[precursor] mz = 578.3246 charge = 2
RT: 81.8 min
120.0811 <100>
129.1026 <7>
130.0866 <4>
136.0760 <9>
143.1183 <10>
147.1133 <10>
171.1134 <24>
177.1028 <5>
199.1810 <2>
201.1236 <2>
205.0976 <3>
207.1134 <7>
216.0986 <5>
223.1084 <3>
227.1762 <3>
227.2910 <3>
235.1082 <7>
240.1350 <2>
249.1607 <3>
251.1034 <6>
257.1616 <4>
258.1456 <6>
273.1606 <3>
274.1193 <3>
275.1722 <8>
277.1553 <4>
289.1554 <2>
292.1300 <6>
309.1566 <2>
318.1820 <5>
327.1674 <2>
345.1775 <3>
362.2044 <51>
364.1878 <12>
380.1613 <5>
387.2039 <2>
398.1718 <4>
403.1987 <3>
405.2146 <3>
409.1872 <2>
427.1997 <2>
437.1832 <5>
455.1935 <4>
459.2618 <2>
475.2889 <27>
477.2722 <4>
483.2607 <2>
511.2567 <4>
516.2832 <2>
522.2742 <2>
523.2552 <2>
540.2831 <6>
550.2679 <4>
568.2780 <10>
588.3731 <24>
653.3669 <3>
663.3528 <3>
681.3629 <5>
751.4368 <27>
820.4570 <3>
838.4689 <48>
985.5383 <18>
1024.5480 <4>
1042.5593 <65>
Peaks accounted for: 147.1133 -> y1+, 275.1722 -> y2+, 362.2044 -> y3+, 475.2889 -> y4+, 588.3731 -> y5+, 751.4368 -> y6+, 838.4689 -> y7+, 985.5383 -> y8+, 1042.5593 -> y9+, 171.1134 -> b2+, 318.1820 -> b3+, 405.2146 -> b4+, 568.2780 -> b5+, 681.3629 -> b6+, 129.1026 -> y1-H2O+, 130.0866 -> y1-NH3+, 257.1616 -> y2-H2O+, 258.1456 -> y2-NH3+, 345.1775 -> y3-NH3+, 820.4570 -> y7-H2O+, 1024.5480 -> y9-H2O+, 387.2039 -> b4-H2O+, 550.2679 -> b5-H2O+, 663.3528 -> b6-H2O+, 143.1183 -> a2+, 540.2831 -> a5+, 653.3669 -> a6+, 177.1028 -> internal GF-CO, 199.1810 -> internal LI-CO, 201.1236 -> internal IS, 205.0976 -> internal GF, 207.1134 -> internal FS-CO, 216.0986 -> internal SQ, 223.1084 -> internal SY-CO, 227.1762 -> internal LI, 235.1082 -> internal FS, 249.1607 -> internal YL-CO, 251.1034 -> internal SY, 274.1193 -> internal GFS-H2O, 277.1553 -> internal YL, 292.1300 -> internal GFS, 364.1878 -> internal SYL, 380.1613 -> internal FSY-H2O, 398.1718 -> internal FSY, 455.1935 -> internal GFSY, 477.2722 -> internal SYLI, 511.2567 -> internal FSYL, 120.0811 -> imm(F), 136.0760 -> imm(Y)
Putative peptide: IGFSYLISQK, 99%
Calculated mass: 1154.6336 Da; Precursor error: +0.9 ppm; Intensity explained: 94%; Cleavages seen: 9 of 9; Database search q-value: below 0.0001; Order not fixed by the main ion series: none

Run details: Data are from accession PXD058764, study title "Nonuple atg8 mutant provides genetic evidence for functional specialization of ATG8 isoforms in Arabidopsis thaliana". Sample from Arabidopsis thaliana. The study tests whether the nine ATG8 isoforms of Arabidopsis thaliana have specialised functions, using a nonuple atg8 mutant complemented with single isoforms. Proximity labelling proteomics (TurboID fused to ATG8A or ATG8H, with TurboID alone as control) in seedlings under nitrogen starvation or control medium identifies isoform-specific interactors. Recorded for this sample: strain: Col-0; material: seedlings, 7-day-old; extract: streptavidin pull-down of biotinylated proteins, on-bead trypsin digest. Peptides were produced with trypsin as the protease. The peptide ions were fragmented by HCD; the mass spectrometer was Orbitrap Exploris 480.